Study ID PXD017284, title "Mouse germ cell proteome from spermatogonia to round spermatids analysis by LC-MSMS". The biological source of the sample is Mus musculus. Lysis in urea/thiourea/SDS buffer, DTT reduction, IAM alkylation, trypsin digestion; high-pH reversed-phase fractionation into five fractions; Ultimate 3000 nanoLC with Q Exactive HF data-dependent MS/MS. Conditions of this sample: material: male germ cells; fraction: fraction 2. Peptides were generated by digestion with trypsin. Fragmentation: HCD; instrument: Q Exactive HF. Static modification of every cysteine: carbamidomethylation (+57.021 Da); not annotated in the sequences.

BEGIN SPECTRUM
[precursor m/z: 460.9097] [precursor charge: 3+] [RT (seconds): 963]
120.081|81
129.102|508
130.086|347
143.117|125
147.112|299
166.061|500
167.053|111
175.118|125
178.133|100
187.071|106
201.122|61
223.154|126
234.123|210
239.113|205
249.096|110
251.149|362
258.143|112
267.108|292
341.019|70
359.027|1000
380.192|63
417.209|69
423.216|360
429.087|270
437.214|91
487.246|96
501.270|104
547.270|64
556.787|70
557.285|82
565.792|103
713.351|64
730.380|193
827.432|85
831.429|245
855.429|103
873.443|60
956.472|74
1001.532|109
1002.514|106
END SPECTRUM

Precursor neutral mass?
1379.707 Da, found by subtracting 1.00728 from the m/z and multiplying the difference by 3.

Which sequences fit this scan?
IHEGLTSRPNEK - high

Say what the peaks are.
y1 at 147.112; y4 at 487.246; y6 at 730.380; y7 at 831.429; y9 at 1001.532; y9++ at 501.270; y10++ at 565.792; y11+++ at 423.216; b2 at 251.149; b3 at 380.192; b4 at 437.214; y1-H2O at 129.102; y1-NH3 at 130.086; y2-H2O at 258.143; y6-NH3 at 713.351; y10-H2O++ at 556.787; a2 at 223.154; y10-H2O++ isotope at 557.285